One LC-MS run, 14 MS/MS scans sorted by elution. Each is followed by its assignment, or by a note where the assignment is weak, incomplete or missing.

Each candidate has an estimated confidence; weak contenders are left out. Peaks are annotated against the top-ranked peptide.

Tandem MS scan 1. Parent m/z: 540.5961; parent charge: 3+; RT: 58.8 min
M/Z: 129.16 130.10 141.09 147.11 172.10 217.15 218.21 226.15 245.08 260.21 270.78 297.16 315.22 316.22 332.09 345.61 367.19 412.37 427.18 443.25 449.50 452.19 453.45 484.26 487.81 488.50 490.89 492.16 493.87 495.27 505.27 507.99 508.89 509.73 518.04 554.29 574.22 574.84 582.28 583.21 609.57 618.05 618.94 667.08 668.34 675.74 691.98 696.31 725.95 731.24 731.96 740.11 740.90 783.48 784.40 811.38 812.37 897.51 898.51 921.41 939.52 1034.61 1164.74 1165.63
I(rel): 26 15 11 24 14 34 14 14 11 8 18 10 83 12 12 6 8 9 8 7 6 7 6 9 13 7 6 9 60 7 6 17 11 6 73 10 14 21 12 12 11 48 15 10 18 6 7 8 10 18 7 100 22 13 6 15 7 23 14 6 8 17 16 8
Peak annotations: y3 = 315.22, y9^2+ = 518.04, y11^2+ = 618.05, y1-18 = 129.16, y1 = 147.11, y8 = 897.51, y5^2+ = 270.78, y6 = 668.34, y9 = 1034.61, parent-98^3+ = 507.99, y2 = 218.21, y10^2+ = 574.22, y8 M+1 = 898.51, y7 = 783.48, b2-98 = 141.09, y3-18 = 297.16, y13-98^2+ = 725.95, b13^3+ or b9-98^2+ = 492.16, y11^3+ = 412.37, y4 = 443.25, y9^3+ = 345.61, y8^2+ = 449.50, y7 M+1 = 784.40
Proposed sequence: AS(ph)FSLHNDKPQPAK
Conf.: good
Could also be: ASFS(ph)LHNDKPQPAK (speculative)
The peaks do not settle the modification site.
PTMs: phosphorylation on S2

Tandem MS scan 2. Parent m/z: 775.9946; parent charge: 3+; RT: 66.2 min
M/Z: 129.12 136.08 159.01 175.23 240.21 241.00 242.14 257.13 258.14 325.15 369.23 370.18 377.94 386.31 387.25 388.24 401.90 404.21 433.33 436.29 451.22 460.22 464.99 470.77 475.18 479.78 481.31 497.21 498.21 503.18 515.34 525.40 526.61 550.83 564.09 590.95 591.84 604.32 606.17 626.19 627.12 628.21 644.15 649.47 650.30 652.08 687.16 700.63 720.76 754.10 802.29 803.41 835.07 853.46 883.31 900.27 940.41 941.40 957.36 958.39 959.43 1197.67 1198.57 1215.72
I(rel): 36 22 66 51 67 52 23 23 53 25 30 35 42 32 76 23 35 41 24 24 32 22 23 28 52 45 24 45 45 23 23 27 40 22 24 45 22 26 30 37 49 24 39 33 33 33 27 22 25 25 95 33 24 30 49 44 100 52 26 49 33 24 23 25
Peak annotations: y7 = 802.29, b3 = 387.25, b2 = 258.14, y4 = 475.18, y1 = 175.23, b4-18 = 497.21, b7 = 900.27, y3 = 404.21, b5 = 644.15, y7^2+ = 401.90, y7 M+1 = 803.41, y6-18 = 687.16, y5 = 604.32, y8-98^2+ = 436.29, b3 M+1 = 388.24, b4 = 515.34
Proposed sequence: QEEQEQQIEQSS(ph)PTEANDR
Conf.: good
PTMs: phosphorylation on S12

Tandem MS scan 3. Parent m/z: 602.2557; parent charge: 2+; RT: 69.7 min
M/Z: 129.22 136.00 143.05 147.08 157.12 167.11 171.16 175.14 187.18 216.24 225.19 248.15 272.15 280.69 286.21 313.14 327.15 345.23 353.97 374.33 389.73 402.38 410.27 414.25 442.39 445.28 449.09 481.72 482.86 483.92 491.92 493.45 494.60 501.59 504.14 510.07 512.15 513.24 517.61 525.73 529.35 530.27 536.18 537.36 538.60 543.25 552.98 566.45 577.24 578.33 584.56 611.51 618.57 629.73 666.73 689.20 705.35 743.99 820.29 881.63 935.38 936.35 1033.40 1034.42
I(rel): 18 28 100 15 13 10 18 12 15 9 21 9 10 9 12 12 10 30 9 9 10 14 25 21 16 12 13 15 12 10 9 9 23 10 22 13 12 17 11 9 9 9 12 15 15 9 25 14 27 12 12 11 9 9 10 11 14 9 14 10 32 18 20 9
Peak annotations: a2 = 143.05, y8-98 = 935.38, y3 = 345.23, Imm-Y = 136.00, y5-98 = 577.24, y4-98 = 414.25, y8 = 1033.40, y8-98 M+1 = 936.35, b2 = 171.16, y1 = 147.08, y6^2+ = 402.38, y6-98 = 705.35, y7-98 = 820.29, b3 = 286.21, y4 = 512.15, y5-98 M+1 = 578.33, y8 M+1 = 1034.42, b5 = 529.35, y2 = 248.15
Proposed sequence: GIDDQYS(ph)PTK
Conf.: firm
PTMs: phosphorylation on S7

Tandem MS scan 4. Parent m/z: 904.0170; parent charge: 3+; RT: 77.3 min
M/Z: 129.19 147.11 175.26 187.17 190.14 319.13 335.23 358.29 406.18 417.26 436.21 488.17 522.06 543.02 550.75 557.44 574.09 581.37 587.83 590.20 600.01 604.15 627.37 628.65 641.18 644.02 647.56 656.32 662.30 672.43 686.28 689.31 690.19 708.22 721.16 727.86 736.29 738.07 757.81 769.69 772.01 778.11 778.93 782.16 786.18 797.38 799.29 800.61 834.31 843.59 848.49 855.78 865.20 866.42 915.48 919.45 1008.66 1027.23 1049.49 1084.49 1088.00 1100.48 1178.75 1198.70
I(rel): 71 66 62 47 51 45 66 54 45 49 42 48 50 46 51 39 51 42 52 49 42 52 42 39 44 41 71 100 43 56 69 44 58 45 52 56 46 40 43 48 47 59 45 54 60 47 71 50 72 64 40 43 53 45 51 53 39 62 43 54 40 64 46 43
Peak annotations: y7 = 799.29, y1 = 175.26, y9 = 1027.23, y10 = 1084.49, b4 = 417.26, b2 = 187.17, y6 = 662.30, y11 = 1198.70
Proposed sequence: ADDDVS(ph)NNDEEVENGLDHGNSNDR
Conf.: good
PTMs: phosphorylation on S6

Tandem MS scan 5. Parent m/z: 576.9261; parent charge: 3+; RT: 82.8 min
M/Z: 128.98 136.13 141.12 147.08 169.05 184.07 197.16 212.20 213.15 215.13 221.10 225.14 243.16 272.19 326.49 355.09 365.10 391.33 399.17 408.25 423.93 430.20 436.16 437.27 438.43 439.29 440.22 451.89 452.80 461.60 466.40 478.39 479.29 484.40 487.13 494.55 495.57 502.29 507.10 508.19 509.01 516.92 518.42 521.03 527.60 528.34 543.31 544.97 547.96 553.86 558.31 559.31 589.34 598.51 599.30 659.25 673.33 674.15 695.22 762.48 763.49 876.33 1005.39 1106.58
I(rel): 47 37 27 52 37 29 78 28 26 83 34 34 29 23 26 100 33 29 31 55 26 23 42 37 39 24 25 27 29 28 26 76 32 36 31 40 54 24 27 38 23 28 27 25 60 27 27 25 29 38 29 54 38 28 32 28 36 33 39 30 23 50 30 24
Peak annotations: a2 = 215.13, y1 = 147.08, y7 = 876.33, y9^2+ = 553.86, y10^2+ = 589.34, Imm-Y = 136.13, y4 or b9^2+ = 484.40, b2-18 = 225.14, y5 = 599.30, y8 = 1005.39, y6 = 762.48, b2 = 243.16, y12-98^2+ = 659.25, b10-98^2+ = 516.92, y9 = 1106.58
Proposed sequence: ELAS(ph)AATENYDHSIK
Conf.: firm
PTMs: phosphorylation on S4

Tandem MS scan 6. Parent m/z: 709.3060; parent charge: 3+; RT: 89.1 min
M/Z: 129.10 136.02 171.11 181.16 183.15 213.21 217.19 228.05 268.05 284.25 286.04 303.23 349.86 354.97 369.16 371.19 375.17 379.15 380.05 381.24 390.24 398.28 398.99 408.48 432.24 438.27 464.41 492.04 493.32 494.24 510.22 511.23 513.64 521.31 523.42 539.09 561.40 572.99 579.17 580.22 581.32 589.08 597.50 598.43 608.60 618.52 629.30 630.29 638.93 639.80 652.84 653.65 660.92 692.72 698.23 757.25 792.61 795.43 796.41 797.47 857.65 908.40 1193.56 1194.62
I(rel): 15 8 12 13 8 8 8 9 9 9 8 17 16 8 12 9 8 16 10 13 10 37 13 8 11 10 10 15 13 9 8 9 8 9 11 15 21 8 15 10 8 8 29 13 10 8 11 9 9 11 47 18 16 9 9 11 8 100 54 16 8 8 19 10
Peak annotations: y6 = 795.43, y6 M+1 = 796.41, y6^2+ = 398.28, y10^2+ = 597.50, y4 = 561.40, y10 = 1193.56, y2 = 303.23, y5^2+ = 349.86, y3 = 432.24, y10 M+1 = 1194.62, y11-98^2+ = 638.93, y5 = 698.23, b2 = 217.19, y2-17 = 286.04, y7 = 908.40
Proposed sequence: ESIS(ph)GTPT(ph)PTSIPHEEQR
Conf.: tentative
Could also be: ESISGT(ph)PT(ph)PTSIPHEEQR (speculative); ESIS(ph)GT(ph)PTPTSIPHEEQR (speculative); ES(ph)ISGTPT(ph)PTSIPHEEQR (speculative)
The peaks do not settle the modification site.

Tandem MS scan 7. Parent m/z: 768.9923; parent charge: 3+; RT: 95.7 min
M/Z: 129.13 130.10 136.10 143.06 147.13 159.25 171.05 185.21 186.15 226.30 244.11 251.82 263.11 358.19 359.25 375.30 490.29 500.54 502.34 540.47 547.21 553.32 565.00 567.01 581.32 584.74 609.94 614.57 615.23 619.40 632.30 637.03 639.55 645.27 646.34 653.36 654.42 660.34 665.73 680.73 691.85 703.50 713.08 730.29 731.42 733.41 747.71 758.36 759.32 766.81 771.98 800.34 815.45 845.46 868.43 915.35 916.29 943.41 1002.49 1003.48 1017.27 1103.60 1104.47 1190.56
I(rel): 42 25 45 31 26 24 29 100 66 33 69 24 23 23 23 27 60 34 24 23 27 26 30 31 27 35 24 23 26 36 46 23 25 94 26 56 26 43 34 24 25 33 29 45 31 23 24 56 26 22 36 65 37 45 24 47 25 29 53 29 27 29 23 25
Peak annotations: b5 = 645.27, y6 = 800.34, y4 = 490.29, b6 = 758.36, y5 = 653.36, y8 = 1002.49, y7 = 915.35, b8-98 = 845.46, Imm-Y = 136.10, b6-98 = 660.34, a1 or y1-18 = 129.13, b7 = 815.45, y8 M+1 = 1003.48, b8 = 943.41, y9 = 1103.60, b5-98 = 547.21, y3 = 375.30, b5 M+1 = 646.34, b6 M+1 = 759.32, y5 M+1 = 654.42, y1 = 147.13, y10 = 1190.56, y7 M+1 = 916.29, b7-98^2+ = 359.25, y3-17 = 358.19, y9 M+1 = 1104.47
Proposed sequence: RS(ph)SSFLGQGDSTSDFYDNNK
Conf.: fair
Could also be: RSS(ph)SFLGQGDSTSDFYDNNK (speculative); RSSS(ph)FLGQGDSTSDFYDNNK (speculative)
The peaks do not settle the modification site.

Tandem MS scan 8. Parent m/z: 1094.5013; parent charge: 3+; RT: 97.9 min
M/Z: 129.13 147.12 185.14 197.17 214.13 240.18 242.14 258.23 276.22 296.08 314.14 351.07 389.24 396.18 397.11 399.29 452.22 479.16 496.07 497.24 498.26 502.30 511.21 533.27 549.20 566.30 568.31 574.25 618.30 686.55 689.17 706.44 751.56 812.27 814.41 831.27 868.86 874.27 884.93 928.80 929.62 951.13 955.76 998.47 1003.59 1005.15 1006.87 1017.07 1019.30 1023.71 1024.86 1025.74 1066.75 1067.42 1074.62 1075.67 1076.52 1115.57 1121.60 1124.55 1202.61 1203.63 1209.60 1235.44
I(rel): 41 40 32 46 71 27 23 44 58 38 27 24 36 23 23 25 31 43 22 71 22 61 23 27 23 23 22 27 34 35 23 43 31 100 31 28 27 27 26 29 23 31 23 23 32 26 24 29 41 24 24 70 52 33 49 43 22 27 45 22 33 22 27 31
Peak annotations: y14^2+ = 812.27, b5-17 = 497.24, a2 = 214.13, y4 = 502.30, y2 = 276.22, y19-98^2+ = 1066.75, y9 = 1074.62, y9 M+1 = 1075.67, y1-18 = 129.13, y1 = 147.12, y3 = 389.24, y10 = 1202.61, y8 = 1003.59, y19^2+ = 1115.57, y15^2+ = 868.86, b2 = 242.14, b4-17 = 396.18, y10 M+1 = 1203.63, b5-17 M+1 = 498.26
Proposed sequence: QLGNTS(ph)SVANT(ph)PSEIPDAHKAEQEDIIEK
Conf.: speculative
Could also be: QLGNTSS(ph)VANT(ph)PSEIPDAHKAEQEDIIEK (speculative); QLGNTS(ph)S(ph)VANTPSEIPDAHKAEQEDIIEK (speculative)
The peaks do not settle the modification site.

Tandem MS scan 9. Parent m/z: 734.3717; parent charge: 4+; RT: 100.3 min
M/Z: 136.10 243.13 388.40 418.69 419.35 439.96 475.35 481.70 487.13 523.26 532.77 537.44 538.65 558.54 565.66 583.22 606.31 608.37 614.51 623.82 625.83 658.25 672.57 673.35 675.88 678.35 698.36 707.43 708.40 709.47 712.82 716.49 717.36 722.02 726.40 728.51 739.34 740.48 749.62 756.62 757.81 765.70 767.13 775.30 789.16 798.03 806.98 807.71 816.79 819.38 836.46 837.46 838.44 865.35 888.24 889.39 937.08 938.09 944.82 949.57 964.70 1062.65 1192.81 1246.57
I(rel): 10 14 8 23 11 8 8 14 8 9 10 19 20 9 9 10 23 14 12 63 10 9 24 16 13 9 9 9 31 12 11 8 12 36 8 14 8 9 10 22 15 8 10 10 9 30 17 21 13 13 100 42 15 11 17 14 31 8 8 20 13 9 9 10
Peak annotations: y7 = 836.46, y7 M+1 = 837.46, b13^2+ = 722.02, b17^2+ = 937.08, b12^2+ = 672.57, y8 = 949.57, y4 = 537.44, b17-98^2+ = 888.24, b15-18^2+ = 806.98, b13^3+ = 481.70, y7-17 = 819.38, b13-18^2+ = 712.82, b11 = 1246.57, b15-98^2+ = 767.13, y9 = 1062.65, b14^2+ = 765.70, b18-98^2+ or y17-17^2+ = 944.82, y6 = 739.34, b14-98^2+ = 716.49, y8^2+ = 475.35
Proposed sequence: RQS(ph)IDHGVGSEPVSTIEIIPSDSFRK
Conf.: fair
Could also be: RQSIDHGVGS(ph)EPVSTIEIIPSDSFRK (speculative)
The peaks do not settle the modification site.

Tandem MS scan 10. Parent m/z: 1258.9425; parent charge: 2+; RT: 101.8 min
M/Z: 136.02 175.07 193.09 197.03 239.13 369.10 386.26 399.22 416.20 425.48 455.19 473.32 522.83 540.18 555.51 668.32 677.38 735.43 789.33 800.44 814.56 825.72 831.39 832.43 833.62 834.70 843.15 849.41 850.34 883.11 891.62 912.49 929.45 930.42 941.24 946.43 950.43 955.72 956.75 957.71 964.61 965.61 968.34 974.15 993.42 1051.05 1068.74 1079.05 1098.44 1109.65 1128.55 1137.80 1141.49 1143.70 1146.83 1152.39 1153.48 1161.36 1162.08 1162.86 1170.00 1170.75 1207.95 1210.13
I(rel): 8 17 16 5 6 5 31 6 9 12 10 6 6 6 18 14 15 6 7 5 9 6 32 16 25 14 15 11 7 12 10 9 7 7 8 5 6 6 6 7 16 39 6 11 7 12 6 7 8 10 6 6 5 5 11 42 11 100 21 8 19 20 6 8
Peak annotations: y7-98 = 831.39, y3 = 386.26, y1 = 175.07, y7-98 M+1 = 832.43, y11-98^2+ = 677.38, y14-98^2+ = 843.15, y6-98 = 668.32, y16-98^2+ or b16-18^2+ = 974.15, y4-98 or b4-18 = 455.19, y9-98 = 1109.65, y7-17 = 912.49, parent-98^2+ = 1210.13, Imm-Y = 136.02, y7 = 929.45, b4 = 473.32, y3-17 = 369.10, y8-98 = 946.43
Proposed sequence: GY(ph)GDFDSEDEDYDYGRS(ph)PNR
Conf.: tentative
Could also be: GYGDFDS(ph)EDEDYDYGRS(ph)PNR (tentative)
The peaks do not settle the modification site.

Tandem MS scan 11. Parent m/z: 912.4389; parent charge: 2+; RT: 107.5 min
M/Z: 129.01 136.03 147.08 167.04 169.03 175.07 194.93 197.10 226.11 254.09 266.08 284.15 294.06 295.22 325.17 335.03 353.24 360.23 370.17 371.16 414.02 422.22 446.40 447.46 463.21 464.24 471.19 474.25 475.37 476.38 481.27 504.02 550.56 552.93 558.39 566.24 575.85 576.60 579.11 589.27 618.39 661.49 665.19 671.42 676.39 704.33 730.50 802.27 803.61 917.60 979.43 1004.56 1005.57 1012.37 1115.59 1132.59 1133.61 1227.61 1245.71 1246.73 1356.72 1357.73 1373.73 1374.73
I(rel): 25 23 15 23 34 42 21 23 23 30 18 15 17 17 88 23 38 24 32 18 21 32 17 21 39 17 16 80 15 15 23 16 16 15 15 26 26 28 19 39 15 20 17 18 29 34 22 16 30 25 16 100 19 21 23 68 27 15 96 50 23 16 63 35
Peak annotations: y9 = 1004.56, y11 = 1245.71, y4 = 474.25, y10 = 1132.59, y12 = 1373.73, y11 M+1 = 1246.73, y1 = 175.07, y5 = 589.27, b4-98 = 353.24, y12 M+1 = 1374.73, y6 = 704.33, y7 = 803.61, b3-98 = 254.09, y10 M+1 = 1133.61, y8 = 917.60, y12-17 = 1356.72, b5-98 = 481.27, y10-17 = 1115.59, y9 M+1 = 1005.57, b5 = 579.11, y12-17 M+1 = 1357.73, b7-18 = 802.27, y11-18 = 1227.61, y4 M+1 = 475.37
Proposed sequence: SS(ph)PVQLQSNVDDSVLR
Conf.: good
Could also be: S(ph)SPVQLQSNVDDSVLR (speculative)
The peaks do not settle the modification site.
PTMs: phosphorylation on S2

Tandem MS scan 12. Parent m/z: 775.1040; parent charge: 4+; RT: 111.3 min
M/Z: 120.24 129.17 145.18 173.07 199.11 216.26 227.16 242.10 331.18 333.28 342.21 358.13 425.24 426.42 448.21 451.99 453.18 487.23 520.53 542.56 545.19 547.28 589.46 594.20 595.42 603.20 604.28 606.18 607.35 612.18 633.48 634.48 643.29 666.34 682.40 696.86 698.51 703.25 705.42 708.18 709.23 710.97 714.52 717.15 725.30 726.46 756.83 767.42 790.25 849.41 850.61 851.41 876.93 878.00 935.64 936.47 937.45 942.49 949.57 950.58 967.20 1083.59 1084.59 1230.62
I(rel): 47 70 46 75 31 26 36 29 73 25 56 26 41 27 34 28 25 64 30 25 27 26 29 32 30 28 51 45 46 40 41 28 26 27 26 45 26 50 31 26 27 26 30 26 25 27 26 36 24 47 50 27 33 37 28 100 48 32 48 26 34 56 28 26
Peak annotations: y9 = 936.47, b2 = 173.07, y3 = 331.18, y1-18 = 129.17, y10 = 1083.59, y9 M+1 = 937.45, Imm-F = 120.24, y8 = 849.41, a2 = 145.18, y6 = 633.48, y8^2+ = 425.24, y17^2+ = 967.20, b16^2+ = 876.93, b3-18 = 242.10, y10 M+1 = 1084.59, y11 = 1230.62, y10^2+ = 542.56
Proposed sequence: ATST(ph)PGQGKQEPEDFVDFFSSESSKPSK
Conf.: tentative
Could also be: ATS(ph)TPGQGKQEPEDFVDFFSSESSKPSK (speculative)
The peaks do not settle the modification site.

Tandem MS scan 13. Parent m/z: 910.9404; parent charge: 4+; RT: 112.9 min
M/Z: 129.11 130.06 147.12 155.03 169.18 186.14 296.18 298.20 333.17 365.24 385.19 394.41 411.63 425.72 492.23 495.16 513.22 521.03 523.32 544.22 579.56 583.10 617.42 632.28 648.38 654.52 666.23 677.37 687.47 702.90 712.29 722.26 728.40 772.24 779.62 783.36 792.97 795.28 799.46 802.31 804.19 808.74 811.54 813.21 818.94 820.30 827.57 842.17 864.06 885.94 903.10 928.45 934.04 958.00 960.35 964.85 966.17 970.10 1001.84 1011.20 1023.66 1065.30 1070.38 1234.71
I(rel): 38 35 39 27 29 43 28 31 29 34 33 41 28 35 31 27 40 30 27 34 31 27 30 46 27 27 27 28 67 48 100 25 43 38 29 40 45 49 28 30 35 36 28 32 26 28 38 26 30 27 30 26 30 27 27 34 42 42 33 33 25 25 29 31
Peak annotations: y7 = 687.47, a2 = 186.14, y5 = 513.22, y1 = 147.12, y1-18 = 129.11, y5-18 = 495.16
Proposed sequence: NVDAPVTADT(ph)PPAQTFTPSEVPPSTPQQSSPPTAK
Conf.: speculative
Could also be: NVDAPVTADTPPAQTFTPS(ph)EVPPSTPQQSSPPTAK (speculative); NVDAPVTADTPPAQTFTPSEVPPST(ph)PQQSSPPTAK (speculative); NVDAPVTADTPPAQTFT(ph)PSEVPPSTPQQSSPPTAK (speculative)
The peaks do not settle the modification site.

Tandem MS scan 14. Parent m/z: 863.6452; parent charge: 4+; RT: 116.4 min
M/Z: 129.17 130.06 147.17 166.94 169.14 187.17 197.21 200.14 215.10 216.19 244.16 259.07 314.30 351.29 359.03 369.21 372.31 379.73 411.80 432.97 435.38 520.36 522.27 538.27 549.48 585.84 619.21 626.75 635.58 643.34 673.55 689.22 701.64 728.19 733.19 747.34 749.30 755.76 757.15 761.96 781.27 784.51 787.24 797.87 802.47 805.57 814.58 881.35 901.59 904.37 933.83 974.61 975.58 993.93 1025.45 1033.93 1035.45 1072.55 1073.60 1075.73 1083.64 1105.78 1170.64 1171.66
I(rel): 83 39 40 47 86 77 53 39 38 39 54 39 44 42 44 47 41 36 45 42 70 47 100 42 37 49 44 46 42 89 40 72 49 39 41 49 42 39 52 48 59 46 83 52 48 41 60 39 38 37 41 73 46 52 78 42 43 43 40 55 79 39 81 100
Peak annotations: b2^2+ or y1-18 = 129.17, y11 = 1170.64, y9 = 974.61, y6 = 689.22, y7 = 802.47, y9 M+1 = 975.58, b3 = 314.30, b10^2+ = 538.27, y1 = 147.17
Proposed sequence: KKGSGEDDEEETETT(ph)PTS(ph)TVPVATIAQETLK
Conf.: speculative
Could also be: KKGSGEDDEEETET(ph)T(ph)PTSTVPVATIAQETLK (speculative); KKGSGEDDEEETETT(ph)PT(ph)STVPVATIAQETLK (speculative); KKGSGEDDEEET(ph)ETT(ph)PTSTVPVATIAQETLK (speculative)
The peaks do not settle the modification site.

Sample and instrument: The origin of the sample is Saccharomyces cerevisiae. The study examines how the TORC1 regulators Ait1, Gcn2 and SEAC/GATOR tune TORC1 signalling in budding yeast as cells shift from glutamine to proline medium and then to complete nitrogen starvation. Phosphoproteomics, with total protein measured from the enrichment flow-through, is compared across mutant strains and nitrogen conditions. The protease here was trypsin. Source instrument: Orbitrap Fusion Lumos. The fragment scans are low resolution (about ±0.5 m/z).